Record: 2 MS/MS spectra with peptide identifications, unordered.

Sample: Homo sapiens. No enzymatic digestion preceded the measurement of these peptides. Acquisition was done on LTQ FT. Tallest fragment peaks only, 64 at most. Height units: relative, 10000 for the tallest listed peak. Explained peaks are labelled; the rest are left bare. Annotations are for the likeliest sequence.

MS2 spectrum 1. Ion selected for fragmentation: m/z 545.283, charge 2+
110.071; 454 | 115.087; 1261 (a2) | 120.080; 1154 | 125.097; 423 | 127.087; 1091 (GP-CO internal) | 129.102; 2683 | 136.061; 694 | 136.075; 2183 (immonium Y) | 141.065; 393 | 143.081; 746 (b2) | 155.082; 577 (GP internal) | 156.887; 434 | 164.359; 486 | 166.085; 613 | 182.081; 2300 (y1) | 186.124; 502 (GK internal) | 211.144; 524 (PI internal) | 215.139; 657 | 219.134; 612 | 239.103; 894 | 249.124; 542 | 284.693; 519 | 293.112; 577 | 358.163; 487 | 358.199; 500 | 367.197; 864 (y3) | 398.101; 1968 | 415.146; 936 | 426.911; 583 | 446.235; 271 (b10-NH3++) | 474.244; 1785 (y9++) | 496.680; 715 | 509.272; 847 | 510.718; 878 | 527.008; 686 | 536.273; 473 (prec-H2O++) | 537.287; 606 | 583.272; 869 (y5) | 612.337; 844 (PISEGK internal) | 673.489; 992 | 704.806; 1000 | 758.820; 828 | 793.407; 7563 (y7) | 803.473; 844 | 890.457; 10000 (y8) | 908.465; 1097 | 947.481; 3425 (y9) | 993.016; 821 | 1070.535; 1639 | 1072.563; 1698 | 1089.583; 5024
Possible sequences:
1) AAGPPISEGKY	confident
Mods: none; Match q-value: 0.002; Protein: Corneodesmosin (CDSN, Q15517); Residues: 340-350; Precursor neutral mass: 1088.551 Da

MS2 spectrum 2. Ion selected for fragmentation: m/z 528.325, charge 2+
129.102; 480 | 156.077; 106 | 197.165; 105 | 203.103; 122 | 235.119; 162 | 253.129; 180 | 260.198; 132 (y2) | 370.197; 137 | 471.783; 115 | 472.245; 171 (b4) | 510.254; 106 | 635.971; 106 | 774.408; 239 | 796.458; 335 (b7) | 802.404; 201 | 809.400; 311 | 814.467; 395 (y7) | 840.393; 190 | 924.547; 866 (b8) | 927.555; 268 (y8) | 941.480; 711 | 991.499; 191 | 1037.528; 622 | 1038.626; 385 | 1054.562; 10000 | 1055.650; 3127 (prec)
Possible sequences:
1) KIDDKPVKI	probable
Mods: none; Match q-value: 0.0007; Protein: Signal peptidase complex subunit 2 (SPCS2, Q15005); Residues: 40-48; Precursor neutral mass: 1054.635 Da